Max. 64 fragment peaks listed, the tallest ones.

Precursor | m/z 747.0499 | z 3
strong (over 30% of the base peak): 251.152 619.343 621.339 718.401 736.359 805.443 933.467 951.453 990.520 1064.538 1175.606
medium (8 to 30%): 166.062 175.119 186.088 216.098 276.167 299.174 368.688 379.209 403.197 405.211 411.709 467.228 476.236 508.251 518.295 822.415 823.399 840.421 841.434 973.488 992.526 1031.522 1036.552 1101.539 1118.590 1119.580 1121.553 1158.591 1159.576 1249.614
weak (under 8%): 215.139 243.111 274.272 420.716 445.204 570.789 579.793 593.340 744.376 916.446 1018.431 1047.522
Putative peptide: IHQELDSQIGQGQSVTLETR
Probability correct: 99%
Modifications: none
Monoisotopic mass: 2238.1240 Da
Error: +1.7 ppm
Bonds covered: 17 of 19
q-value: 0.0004
Source protein: Cytochrome P450 2J6 (BV898_09227, A0A1W0WNG1)
Position in protein: 328-347
Protein's organism: Hypsibius exemplaris
Precursor neutral mass: 2238.128 Da
Interpreted peaks:
y1 175.119
internal GQ 186.088
internal TL 215.139
internal SQ 216.098
internal GQG 243.111
b2 251.152
y2 276.167
internal QIG 299.174
b6 2+ 368.688
b3 379.209
b7-H2O 2+ 403.197
y3 405.211
b8-H2O 2+ 467.228
b8 2+ 476.236
b4 508.251
y4 518.295
y11-NH3 2+ 579.793
a5 593.340
y5 619.343
b5 621.339
y6 718.401
b6 736.359
y7 805.443
b7 823.399
b8 951.453
y9-NH3 973.488
y9 990.520
b9-NH3 1047.522
b9 1064.538
y10-NH3 1101.539
y10 1118.590
b10 1121.553
y11-NH3 1158.591
y11 1175.606
b11 1249.614

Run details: The study covers Ramazzottius varieornatus and Hypsibius exemplaris. Protein cleavage by trypsin. Fragmentation by HCD; spectra measured on Orbitrap Exploris 480.